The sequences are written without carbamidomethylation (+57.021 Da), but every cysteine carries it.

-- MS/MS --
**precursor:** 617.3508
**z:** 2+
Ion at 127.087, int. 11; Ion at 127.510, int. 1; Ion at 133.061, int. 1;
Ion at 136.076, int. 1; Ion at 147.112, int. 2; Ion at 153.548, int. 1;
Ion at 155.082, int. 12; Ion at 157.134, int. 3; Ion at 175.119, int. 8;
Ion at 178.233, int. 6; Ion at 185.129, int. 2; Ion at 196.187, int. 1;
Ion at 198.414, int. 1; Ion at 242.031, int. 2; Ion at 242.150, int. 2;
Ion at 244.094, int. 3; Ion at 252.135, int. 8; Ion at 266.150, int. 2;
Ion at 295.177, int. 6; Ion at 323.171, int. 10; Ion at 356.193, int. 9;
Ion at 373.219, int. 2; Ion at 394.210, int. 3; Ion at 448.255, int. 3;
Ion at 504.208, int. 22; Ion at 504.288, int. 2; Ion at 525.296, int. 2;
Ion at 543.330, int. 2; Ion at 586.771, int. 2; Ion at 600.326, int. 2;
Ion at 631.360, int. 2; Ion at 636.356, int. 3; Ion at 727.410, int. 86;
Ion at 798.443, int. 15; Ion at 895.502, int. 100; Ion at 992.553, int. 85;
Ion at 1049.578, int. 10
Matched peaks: y1+ (175.119), y5+ (543.330), y7+ (727.410), y8+ (798.443), y9+ (895.502), y9++ (448.255), y10+ (992.553), y11+ (1049.578), y11++ (525.296), b2+ (185.129), b3+ (242.150), a2+ (157.134), int. GP-CO (127.087), int. GP (155.082), int. GPP (252.135), int. PPA (266.150), int. AGPP (323.171)
Suggested sequence: LAGPPAPSPSLAR - 0.99
PTMs: none; Molecular formula: C55H92N16O16; Calculated monoisotopic mass: 1232.6877 Da; Precursor mass error: -0.5 ppm; Share of listed intensity explained: 83%; Cleavages seen: 7 of 12; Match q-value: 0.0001; Protein's organism: Trichoplusia ni; Neutral mass: 1232.687 Da; Order not shown by the fragments: L1-A2, P7-S8, P9-A12

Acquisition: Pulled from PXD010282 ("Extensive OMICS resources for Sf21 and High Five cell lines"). The study's record names Spodoptera frugiperda and Trichoplusia ni. Conditions of this sample: strain: High Five; material: cells; extract: tryptic peptides, high pH reversed-phase prefractionated; method: MaxQuant Andromeda peak list, HCD FTMS. Cleaved with trypsin. Peaks come from MaxQuant's processed lists, in which most multiply charged fragments are given as 1+.